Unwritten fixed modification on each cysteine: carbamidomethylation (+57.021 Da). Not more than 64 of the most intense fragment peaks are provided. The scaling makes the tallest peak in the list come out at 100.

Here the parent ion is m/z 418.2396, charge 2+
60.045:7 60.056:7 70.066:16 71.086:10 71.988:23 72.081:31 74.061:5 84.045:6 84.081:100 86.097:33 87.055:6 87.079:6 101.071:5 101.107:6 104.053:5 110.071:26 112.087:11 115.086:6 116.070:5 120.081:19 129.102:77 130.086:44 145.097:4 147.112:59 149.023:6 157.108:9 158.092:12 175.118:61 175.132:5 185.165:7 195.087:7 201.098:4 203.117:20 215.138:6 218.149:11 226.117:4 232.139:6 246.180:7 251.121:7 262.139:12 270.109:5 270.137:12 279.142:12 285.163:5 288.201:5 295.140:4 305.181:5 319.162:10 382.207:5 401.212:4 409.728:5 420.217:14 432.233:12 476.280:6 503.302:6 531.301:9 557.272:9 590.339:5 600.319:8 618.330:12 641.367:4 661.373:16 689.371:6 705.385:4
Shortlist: {"RQFVSAK": "firm"}
Modifications: none
Precursor error: -7.8 ppm
Intensity explained: 52%
Bond coverage: 5 of 6
Protein: histidine kinase (NITMOv2_4074, A0A0K2GHM6)
Organism: Nitrospira moscoviensis
Neutral mass: 834.465 Da
Residues the ladder does not order: R1-Q2
Interpreted peaks: 60.045 immonium S; 72.081 immonium V; 84.045 immonium Q-NH3; 84.081 immonium K-NH3; 101.071 immonium Q; 101.107 immonium K; 112.087 immonium R-NH3; 120.081 immonium F; 129.102 y1-H2O; 130.086 y1-NH3; 147.112 y1; 218.149 y2; 285.163 b2; 305.181 y3; 409.728 precursor-NH3 2+; 432.233 b3; 531.301 b4; 590.339 a5; 600.319 b5-H2O; 618.330 b5; 661.373 a6; 689.371 b6

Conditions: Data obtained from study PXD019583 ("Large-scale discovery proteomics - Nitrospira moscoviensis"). The sample under study is from Nitrospira moscoviensis. Sample conditions: run type: fraction series; strain: M-1; genome: NZ_CP011801.1; material: cells; medium: NOB mineral salts medium with nitrite; setting: membrane bioreactor, steady state; extract: soluble protein fraction, high pH reversed-phase fractionated; fraction: high pH fraction 8. Enzyme used for proteolysis: trypsin. Spectra from Q Exactive.